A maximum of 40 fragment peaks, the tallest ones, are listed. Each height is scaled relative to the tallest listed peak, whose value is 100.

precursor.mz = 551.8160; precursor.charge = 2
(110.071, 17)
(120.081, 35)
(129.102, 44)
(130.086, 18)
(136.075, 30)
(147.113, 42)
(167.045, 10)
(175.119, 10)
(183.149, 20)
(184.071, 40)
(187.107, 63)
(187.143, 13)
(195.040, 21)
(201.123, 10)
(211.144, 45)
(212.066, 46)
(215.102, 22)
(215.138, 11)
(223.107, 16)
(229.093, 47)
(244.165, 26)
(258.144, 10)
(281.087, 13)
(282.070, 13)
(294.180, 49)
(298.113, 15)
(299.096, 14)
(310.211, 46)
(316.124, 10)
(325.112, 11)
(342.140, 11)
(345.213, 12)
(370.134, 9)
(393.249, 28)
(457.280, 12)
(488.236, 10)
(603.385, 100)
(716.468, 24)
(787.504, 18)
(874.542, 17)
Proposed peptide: NNSALPLVFK
Conf.: secure, 99%
Chemical formula: C51H83N13O14
Cleavages seen: 7 of 9
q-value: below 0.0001
Matched peaks:
120.081 imm. F
129.102 y1-H2O
130.086 y1-NH3
147.113 y1
183.149 int. LP-CO
211.144 int. LP
212.066 b2-NH3
229.093 b2
294.180 y2
298.113 b3-H2O
299.096 b3-NH3
310.211 int. PLV
316.124 b3
370.134 b4-NH3
393.249 y3
457.280 int. PLVF
603.385 y5
716.468 y6
787.504 y7
874.542 y8

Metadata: The sample was prepared from Drosophila melanogaster. Digestion was done with trypsin. Which instrument and fragmentation? Q Exactive and HCD.